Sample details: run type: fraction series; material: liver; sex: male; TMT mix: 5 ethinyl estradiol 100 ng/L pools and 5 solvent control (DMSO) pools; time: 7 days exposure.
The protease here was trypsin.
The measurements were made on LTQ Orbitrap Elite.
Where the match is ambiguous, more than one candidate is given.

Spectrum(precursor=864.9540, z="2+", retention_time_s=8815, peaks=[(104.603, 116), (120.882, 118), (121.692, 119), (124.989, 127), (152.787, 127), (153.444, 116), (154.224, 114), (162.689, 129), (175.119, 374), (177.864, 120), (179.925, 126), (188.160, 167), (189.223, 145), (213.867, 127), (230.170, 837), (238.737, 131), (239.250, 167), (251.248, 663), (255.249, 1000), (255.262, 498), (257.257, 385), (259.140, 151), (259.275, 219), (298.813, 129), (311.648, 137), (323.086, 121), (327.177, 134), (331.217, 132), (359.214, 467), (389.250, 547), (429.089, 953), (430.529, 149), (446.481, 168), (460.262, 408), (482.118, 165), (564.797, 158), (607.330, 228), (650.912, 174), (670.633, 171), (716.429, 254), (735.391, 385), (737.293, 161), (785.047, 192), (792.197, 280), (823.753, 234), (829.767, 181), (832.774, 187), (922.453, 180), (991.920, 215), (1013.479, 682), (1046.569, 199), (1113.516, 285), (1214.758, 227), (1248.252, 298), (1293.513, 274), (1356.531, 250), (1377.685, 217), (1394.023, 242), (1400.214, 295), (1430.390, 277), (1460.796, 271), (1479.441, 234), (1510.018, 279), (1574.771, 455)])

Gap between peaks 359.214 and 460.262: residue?
The two peaks differ by 101.048; this matches threonine (T), residue mass 101.048.

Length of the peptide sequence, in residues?
12 residues long.

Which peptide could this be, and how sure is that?
#1 (+229.16)-ETFQYDLVDLTR [very strong]

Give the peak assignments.
y1 175.119, y3 389.250, y6 716.429, b1 359.214, b2 460.262, b3 607.330, b4 735.391, b6 1013.479, y2-NH3 259.140, a1 331.217, tag ion 230.170